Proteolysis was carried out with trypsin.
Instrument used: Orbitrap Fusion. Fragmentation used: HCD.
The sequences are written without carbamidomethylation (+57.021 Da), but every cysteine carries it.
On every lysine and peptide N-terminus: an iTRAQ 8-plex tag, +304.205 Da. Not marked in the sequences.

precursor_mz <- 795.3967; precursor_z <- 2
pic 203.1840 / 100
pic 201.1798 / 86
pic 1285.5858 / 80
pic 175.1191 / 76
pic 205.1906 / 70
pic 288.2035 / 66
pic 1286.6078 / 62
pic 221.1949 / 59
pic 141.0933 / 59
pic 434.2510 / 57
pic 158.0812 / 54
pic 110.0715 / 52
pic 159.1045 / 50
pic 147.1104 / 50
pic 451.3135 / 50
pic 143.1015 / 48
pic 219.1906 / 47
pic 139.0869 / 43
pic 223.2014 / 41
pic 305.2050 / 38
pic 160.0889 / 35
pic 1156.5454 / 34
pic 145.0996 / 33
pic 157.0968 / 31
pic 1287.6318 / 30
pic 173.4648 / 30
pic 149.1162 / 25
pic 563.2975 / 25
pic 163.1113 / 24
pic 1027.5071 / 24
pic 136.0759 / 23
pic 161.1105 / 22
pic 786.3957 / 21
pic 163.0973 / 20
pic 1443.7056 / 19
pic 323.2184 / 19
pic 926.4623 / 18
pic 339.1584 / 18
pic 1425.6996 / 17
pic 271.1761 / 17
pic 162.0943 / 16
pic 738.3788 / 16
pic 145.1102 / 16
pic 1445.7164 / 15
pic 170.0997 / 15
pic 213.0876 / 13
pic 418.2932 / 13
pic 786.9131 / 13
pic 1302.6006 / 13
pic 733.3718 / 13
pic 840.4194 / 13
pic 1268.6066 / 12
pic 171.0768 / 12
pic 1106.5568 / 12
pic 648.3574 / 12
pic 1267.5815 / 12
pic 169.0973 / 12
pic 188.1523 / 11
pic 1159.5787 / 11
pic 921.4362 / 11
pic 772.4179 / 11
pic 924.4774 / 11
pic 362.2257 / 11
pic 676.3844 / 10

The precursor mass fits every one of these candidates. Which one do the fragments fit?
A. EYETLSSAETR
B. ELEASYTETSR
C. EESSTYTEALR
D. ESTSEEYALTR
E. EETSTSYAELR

(E)
How many b and y ions match? 4 for A, 4 for B, 7 for C, 3 for D and 9 for E.

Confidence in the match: near certain
Interpreted peaks: 136.0759 = imm Y; 175.1191 = y1; 271.1761 = y2-NH3; 288.2035 = y2; 434.2510 = b1; 563.2975 = b2; 733.3718 = b4-H2O; 738.3788 = y6; 786.3957 = prec-H2O^2+; 926.4623 = y8; 1027.5071 = y9; 1156.5454 = y10; 1302.6006 = b9